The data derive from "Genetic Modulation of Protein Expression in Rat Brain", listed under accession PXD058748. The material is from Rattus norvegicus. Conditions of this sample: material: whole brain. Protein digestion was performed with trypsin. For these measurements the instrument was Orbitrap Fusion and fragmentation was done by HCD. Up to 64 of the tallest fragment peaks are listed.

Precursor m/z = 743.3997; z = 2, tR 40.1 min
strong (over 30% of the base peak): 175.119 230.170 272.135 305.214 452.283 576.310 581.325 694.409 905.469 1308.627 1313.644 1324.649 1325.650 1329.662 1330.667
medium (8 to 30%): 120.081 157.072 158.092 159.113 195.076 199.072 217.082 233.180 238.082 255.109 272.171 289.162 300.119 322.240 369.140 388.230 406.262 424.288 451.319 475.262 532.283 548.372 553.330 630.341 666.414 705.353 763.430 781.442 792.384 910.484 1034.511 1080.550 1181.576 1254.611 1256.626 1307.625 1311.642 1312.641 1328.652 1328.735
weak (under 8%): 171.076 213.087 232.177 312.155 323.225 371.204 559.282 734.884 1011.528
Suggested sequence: (+304.21)-FEISETSVNR - 0.99
Modified residues: a TMTpro tag on the N-terminus; Elemental formula: C58[13C]7H105N15[15N]2O22; Monoisotopic mass: 1484.7796 Da; Error: +3.6 ppm; Backbone bonds with an ion: 9 of 9; Protein's organism: Rattus norvegicus; Measured neutral mass: 1484.785 Da; Order not shown by the fragments: none
Annotated peaks:
mz,ion
120.081,imm. F
158.092,y1-NH3
175.119,y1
199.072,internal SE-H2O
217.082,internal SE
272.135,y2-NH3
289.162,y2
305.214,whole tag
371.204,y3-NH3
388.230,y3
424.288,a1
452.283,b1
475.262,y4
553.330,a2
559.282,y5-NH3
576.310,y5
581.325,b2
666.414,a3
694.409,b3
705.353,y6
734.884,prec-NH3(2+)
763.430,b4-H2O
781.442,b4
792.384,y7
905.469,y8
910.484,b5
1011.528,b6
1034.511,y9
1080.550,b7-H2O